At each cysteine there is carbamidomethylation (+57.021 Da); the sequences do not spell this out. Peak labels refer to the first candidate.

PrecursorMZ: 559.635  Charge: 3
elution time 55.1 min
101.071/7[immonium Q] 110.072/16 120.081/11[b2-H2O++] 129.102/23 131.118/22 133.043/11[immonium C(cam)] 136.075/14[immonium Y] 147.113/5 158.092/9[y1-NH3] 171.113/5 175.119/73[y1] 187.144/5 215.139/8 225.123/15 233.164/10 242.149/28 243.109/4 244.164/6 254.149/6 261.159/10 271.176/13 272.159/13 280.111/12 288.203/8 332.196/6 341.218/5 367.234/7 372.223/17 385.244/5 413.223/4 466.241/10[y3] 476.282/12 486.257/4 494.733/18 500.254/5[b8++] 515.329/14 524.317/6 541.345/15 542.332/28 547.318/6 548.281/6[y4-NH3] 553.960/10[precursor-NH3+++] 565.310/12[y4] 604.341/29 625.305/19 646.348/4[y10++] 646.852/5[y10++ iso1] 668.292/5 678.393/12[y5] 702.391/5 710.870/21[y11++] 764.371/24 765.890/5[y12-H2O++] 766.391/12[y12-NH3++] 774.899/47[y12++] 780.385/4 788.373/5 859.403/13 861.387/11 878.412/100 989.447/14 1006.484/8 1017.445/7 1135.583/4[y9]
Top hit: KQERPCSLLVYQR (0.99)
Modified residues: only the fixed ones | Formula: C72H121N23O21S | Calculated monoisotopic mass: 1675.8828 Da | From protein: Calicin (CCIN, Q13939) | Location: 261-273 | Taxon: Homo sapiens | Observed mass: 1675.883 Da | Order not fixed by the main ion series: P5-L8, Y11-Q12

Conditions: The sample derives from Homo sapiens. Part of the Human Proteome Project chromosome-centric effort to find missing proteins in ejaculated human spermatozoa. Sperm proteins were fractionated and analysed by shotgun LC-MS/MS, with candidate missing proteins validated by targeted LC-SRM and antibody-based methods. The sample: material: ejaculated spermatozoa. Enzyme used for proteolysis: trypsin. Fragmentation method: HCD.